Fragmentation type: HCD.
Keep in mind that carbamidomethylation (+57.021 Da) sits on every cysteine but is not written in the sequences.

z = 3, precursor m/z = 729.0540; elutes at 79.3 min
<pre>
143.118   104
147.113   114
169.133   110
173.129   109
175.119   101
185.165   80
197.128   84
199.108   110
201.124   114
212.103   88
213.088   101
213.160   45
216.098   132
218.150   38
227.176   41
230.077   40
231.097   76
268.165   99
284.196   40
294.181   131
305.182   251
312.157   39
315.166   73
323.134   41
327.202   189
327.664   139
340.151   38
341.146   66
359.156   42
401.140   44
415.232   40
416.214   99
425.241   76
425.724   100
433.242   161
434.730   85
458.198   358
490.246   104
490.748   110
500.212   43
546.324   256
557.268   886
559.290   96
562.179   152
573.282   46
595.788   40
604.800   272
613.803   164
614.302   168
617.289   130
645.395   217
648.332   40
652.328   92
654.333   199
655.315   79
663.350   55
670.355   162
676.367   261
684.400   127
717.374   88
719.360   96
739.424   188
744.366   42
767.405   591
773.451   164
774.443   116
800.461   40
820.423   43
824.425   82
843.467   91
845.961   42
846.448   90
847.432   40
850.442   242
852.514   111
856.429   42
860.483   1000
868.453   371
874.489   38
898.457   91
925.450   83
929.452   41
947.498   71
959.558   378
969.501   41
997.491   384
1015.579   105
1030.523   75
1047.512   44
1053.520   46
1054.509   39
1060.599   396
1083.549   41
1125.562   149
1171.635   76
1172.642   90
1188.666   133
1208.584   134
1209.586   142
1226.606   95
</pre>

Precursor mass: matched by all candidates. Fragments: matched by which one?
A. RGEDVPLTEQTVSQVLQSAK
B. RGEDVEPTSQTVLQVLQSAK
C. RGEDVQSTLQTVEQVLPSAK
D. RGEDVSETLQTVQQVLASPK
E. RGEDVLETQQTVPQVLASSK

A, peptide RGEDVPLTEQTVSQVLQSAK.

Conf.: 99%
Ions assigned:
147.113 y1
169.133 int. VP-CO
185.165 int. VL-CO
197.128 int. VP
201.124 y2-NH3
213.088 int. TE-H2O
213.160 int. VL
216.098 int. SQ
218.150 y2
231.097 int. TE
305.182 y3
312.157 int. DVP
315.166 int. VSQ
327.664 b6++
341.146 int. TEQ-H2O
359.156 int. TEQ
415.232 y4-H2O
416.214 y4-NH3
425.241 int. DVPL
425.724 b8-H2O++
433.242 y4
434.730 b8++
458.198 b4
490.246 b9-H2O++
490.748 b9-H2O++ isotope
546.324 y5
557.268 b5
604.800 b11-H2O++
613.803 b11++
614.302 b11++ isotope
645.395 y6
663.350 b12++
767.405 b7
773.451 y7
820.423 b15++
843.467 y8-NH3
850.442 b8-H2O
860.483 y8
868.453 b8
959.558 y9
969.501 a9
997.491 b9
1060.599 y10
1125.562 b10
1171.635 y11-NH3
1172.642 y11-NH3 isotope
1188.666 y11
1208.584 b11-H2O
1209.586 b11-NH3
1226.606 b11